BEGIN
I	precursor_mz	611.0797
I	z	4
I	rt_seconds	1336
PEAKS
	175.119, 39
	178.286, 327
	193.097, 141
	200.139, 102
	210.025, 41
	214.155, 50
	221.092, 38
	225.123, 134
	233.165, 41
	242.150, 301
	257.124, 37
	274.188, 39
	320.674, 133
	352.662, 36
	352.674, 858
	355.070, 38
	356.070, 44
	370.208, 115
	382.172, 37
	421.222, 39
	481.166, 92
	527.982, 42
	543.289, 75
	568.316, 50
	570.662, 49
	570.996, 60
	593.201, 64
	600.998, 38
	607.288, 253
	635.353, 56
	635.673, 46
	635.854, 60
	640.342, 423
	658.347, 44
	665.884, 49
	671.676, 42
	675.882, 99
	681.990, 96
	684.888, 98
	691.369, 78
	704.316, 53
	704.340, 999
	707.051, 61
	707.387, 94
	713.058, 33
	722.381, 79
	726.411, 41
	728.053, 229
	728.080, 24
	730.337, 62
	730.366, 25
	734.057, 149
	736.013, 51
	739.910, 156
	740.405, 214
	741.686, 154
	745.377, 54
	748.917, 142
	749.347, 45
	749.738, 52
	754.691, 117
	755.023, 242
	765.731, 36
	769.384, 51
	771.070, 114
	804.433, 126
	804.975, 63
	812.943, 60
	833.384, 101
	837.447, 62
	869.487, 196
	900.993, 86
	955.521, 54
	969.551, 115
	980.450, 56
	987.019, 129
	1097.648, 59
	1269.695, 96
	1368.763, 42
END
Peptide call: LQQVGDKPRPKTLFEPGEM[Oxidation]VR (0.99)
Modifications: oxidation on M19
Molecular formula: C107H177N31O32S
Monoisotopic mass: 2440.2897 Da
Bonds covered: 11 of 20
Source protein: Transcription termination/antitermination protein NusG (nusG, P0AFG1)
Residues: 115-135
Taxon: Escherichia coli
Neutral mass: 2440.290 Da
Order not shown by the fragments: L1-Q2, G5-D6, K7-L13, G17-E18
Fragment matches:
m/z 175.119: y1
m/z 274.188: y2
m/z 421.222: y3
m/z 607.288: y5
m/z 704.340: y6
m/z 352.674: y6++
m/z 833.384: y7
m/z 980.450: y8
m/z 900.993: y15++
m/z 600.998: y15+++
m/z 987.019: y17++
m/z 658.347: y17+++
m/z 691.369: y18+++
m/z 734.057: y19+++
m/z 242.150: b2
m/z 370.208: b3
m/z 869.487: b15++
m/z 543.289: y5-CH4SO
m/z 640.342: y6-CH4SO
m/z 320.674: y6-CH4SO++
m/z 769.384: y7-CH4SO
m/z 225.123: b2-NH3
m/z 665.884: b12-H2O++
m/z 214.155: a2
m/z 257.124: internal-QQ

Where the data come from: Species of origin: Escherichia coli. Sample conditions: run type: fraction series; strain: K12; material: affinity pull-down eluate from cell lysate; genotype: SPA-tagged nusG; treatment: anti-FLAG pull-down, bait NusG; extract: sulfo-SDA crosslinked tryptic peptides, peptide size exclusion fraction; fraction: SEC fraction 08. Proteins were proteolysed with trypsin. The data come from Orbitrap Fusion Lumos.